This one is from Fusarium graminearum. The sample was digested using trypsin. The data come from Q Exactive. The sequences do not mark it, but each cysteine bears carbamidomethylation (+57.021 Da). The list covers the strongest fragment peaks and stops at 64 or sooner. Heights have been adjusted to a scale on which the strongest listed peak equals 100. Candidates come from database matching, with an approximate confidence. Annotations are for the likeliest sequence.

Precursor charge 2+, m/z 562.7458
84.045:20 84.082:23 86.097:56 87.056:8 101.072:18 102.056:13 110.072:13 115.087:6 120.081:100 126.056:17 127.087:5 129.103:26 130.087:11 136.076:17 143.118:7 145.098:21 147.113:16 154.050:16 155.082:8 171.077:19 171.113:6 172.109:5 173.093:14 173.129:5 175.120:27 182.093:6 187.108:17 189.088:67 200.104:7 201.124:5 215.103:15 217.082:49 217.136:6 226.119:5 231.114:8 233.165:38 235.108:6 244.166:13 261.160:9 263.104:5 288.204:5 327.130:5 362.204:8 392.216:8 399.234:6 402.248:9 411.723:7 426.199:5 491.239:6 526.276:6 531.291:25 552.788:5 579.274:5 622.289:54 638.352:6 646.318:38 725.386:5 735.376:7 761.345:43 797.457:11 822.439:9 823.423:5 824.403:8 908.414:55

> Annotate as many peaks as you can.
y1: 175.120
y2: 288.204
y3: 402.248
y4: 531.291
y5: 646.318
y6: 761.345
y7: 908.414
b2: 217.082
a2: 189.088
internal FD-CO: 235.108
internal FD: 263.104
Imm-E-H2O: 84.045
Imm-L/I: 86.097
Imm-N: 87.056
Imm-E: 102.056
Imm-F: 120.081

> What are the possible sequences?
  SEFDDENIR (0.99)

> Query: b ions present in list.
b2.

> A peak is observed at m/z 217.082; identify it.
At m/z 217.082: b2, corresponding to the first 2 residues (SE), charge 1+.

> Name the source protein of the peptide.
L-type lectin-like domain-containing protein (FUG_LOCUS122116, A0A4U9F543, Gibberella zeae), residues 400 to 408.

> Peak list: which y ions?
y1, y2, y3, y4, y5, y6 and y7.